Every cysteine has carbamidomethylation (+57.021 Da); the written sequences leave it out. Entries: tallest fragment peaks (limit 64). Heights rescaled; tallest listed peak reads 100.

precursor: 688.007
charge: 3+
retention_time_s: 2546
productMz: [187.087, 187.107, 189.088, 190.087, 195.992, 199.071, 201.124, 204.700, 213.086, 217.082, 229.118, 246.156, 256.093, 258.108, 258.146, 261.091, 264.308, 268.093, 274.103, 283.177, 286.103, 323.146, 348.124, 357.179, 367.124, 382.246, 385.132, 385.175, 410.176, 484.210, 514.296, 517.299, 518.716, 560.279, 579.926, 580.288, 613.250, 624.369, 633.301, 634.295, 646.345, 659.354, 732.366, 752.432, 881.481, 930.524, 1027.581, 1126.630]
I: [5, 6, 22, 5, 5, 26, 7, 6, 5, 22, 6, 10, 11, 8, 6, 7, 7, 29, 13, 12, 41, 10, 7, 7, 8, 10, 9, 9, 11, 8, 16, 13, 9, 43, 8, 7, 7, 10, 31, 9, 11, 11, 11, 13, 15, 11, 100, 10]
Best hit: DTSVEGSEMVPGKVELQEK [0.90]
Calculated monoisotopic mass: 2060.9936 Da | Protein match: Regulator of chromosome condensation (RCC1, P18754) | Protein's organism: Homo sapiens | Measured neutral mass: 2060.999 Da | Residues whose order the peaks leave open: D1-T2, S3-M9, G12-V14, L16-K19
Peaks accounted for: {"internal-SV": 187.107, "a2": 189.088, "b2-H2O": 199.071, "internal-VE-CO": 201.124, "b2": 217.082, "internal-VE": 229.118, "internal-EGS-H2O": 256.093, "internal-QE": 258.108, "y2-H2O": 258.146, "internal-EM": 261.091, "internal-EGS": 274.103, "internal-PGK": 283.177, "b3-H2O": 286.103, "internal-SEM": 348.124, "internal-VPGK": 382.246, "b4-H2O": 385.175, "y9 2+": 514.296, "y4": 517.299, "internal-PGKVEL": 624.369, "y5": 646.345, "y8": 930.524, "y9": 1027.581, "y10": 1126.630}

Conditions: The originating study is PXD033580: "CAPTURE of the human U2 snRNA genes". In terms of species, the sample is from Homo sapiens. Sample conditions: strain: HEK293 stably expressing dCas9BAP and BirA; material: crosslinked chromatin; treatment: DSE guide RNA (G3); time: 24 h after guide transfection; extract: streptavidin pull-down of biotinylated dCas9. The digestion used trypsin. Precursors were fragmented using HCD; instrument: Q Exactive.